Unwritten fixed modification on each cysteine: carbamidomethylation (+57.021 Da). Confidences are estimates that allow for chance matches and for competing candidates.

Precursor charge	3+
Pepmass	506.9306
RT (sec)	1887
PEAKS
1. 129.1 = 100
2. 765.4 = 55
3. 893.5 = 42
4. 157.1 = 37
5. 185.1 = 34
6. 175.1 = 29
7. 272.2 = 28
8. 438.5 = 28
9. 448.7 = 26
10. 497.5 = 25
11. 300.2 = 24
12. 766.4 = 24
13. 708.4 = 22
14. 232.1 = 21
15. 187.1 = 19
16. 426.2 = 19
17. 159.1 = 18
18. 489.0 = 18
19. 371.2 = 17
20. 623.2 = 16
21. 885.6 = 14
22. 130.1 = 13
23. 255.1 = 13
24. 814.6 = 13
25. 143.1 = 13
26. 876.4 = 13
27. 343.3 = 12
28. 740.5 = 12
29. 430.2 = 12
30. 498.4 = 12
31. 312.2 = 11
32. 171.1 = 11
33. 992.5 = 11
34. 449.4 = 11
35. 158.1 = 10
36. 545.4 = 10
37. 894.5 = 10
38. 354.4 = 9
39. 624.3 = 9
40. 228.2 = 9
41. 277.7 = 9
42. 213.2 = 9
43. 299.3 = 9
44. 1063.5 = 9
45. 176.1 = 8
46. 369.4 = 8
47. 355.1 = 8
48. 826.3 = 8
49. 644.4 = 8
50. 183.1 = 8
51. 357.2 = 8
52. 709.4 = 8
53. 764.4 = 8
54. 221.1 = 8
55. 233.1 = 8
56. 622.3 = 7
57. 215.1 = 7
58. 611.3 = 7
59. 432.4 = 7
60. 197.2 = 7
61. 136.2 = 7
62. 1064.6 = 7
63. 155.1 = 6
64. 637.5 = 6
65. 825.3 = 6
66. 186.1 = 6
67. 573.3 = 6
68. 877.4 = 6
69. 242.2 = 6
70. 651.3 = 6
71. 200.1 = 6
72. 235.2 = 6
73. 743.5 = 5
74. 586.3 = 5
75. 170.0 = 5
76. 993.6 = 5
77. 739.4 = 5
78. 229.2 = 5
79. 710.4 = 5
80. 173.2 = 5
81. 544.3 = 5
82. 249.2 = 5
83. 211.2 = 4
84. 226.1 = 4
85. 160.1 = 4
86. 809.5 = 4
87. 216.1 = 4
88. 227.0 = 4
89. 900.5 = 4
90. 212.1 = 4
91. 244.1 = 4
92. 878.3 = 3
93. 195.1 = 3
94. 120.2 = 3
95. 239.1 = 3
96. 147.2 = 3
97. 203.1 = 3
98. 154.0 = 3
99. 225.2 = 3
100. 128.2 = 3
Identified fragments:
175.1  y_1+
312.2  y_2+
185.1  y_3++
426.2  y_4+
249.2  y_5++
611.3  y_6+
708.4  y_7+
765.4  y_8+
893.5  y_9+
992.5  y_10+
1063.5  y_11+
157.1  b_2+
272.2  b_3+
343.3  b_4+
876.4  y_9-NH3+
129.1  a_2+
244.1  a_3+
709.4  y_7+ iso1
766.4  y_8+ iso1
877.4  y_9-NH3+ iso1
894.5  y_9+ iso1
993.6  y_10+ iso1
1064.6  y_11+ iso1
Proposed sequence: GVDALAVQGPNAGGHR
Estimated confidence: 99%
Modified residues: none
Molecular formula: C63H103N23O21
Monoisotopic mass: 1517.7699 Da
Backbone bonds with an ion: 14 of 15
Measured neutral mass: 1517.770 Da

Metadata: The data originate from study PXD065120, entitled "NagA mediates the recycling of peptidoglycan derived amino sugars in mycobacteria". The analysed material came from Mycolicibacterium smegmatis. The digesting enzyme was trypsin. Source instrument: Orbitrap Fusion. Fragment m/z values are accurate only to about 0.5.